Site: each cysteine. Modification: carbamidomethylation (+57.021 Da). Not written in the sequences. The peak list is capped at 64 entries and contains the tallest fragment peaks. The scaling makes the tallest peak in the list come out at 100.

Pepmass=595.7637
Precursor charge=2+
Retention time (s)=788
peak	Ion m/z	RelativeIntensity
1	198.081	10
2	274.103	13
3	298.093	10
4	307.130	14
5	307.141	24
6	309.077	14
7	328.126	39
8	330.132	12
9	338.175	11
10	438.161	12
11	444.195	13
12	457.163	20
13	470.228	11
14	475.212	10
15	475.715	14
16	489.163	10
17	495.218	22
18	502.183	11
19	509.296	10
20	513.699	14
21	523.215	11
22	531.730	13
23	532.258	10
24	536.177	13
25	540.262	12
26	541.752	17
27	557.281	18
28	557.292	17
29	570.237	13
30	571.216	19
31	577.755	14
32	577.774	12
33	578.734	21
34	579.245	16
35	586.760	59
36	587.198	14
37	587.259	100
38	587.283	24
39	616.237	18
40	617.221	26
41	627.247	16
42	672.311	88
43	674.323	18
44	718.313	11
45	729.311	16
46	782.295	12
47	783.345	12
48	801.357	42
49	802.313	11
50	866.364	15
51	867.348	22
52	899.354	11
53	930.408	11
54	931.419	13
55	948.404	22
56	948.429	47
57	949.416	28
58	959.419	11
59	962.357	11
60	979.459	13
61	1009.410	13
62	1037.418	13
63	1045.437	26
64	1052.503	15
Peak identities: precursor-NH3^2 = 587.259; y5 = 672.311; precursor-H2O^2 = 586.760; y7 = 948.429; y6 = 801.357; b5-NH3 = 617.221; y8-NH3 = 1045.437; y2 = 307.141; b7-NH3 = 867.348; internal EDLH = 495.218; b5-H2O = 616.237; y4 = 557.292; b6-H2O = 729.311; b7-H2O = 866.364; b8-H2O^2 = 513.699; y3 = 444.195; y8^2 = 531.730; y7-H2O+i = 931.419; y4-NH3 = 540.262; y6-H2O = 783.345; y7-H2O = 930.408; y8-NH3^2 = 523.215; internal HC = 298.093
Leading candidate: QNFEDLHCK
How sure: 0.99
Modified residues: only the fixed ones; Chemical formula: C50H75N15O17S; Bonds covered: 7 of 8; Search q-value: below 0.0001; Source protein: Rab GTPase-activating protein 1 (RABGAP1, Q9Y3P9); Protein positions: 686-694; Protein's organism: Homo sapiens; Residues whose order the peaks leave open: C8-K9

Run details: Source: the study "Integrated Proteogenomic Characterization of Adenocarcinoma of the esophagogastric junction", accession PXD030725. Taxonomy: Homo sapiens. The sample: material: esophagogastric junction tissue. The proteins underwent trypsin digestion. The data come from autoflex.